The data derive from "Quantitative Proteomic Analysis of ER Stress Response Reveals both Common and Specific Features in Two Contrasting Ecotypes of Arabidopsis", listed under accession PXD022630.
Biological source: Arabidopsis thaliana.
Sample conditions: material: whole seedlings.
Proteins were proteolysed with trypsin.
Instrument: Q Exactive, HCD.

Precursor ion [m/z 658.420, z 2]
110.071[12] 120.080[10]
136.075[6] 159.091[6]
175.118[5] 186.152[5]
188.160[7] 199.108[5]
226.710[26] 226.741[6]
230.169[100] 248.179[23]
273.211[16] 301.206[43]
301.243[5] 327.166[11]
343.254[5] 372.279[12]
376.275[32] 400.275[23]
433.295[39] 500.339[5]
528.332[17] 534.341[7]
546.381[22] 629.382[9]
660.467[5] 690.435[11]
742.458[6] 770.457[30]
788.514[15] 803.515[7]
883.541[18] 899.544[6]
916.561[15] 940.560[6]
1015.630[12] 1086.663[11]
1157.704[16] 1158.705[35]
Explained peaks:
230.169,tag ion
301.206,b1
433.295,y2
376.275,y1
770.457,b5
400.275,b2
546.381,y3
883.541,b6
528.332,b3
273.211,a1
916.561,y6
1015.630,y7
372.279,a2
940.560,b7
899.544,y6-17
742.458,a5
500.339,a3
Candidate: (tmt)-AVQELLGK(tmt)
Confidence: secure, 99%
Chemical formula: C54[13C]8H108N12[15N]2O16
Theoretical neutral mass: 1314.8277 Da
Share of listed intensity explained: 62%
Cleavages seen: 6 of 7
Observed mass: 1314.825 Da
Residues the ladder does not order: E4-L5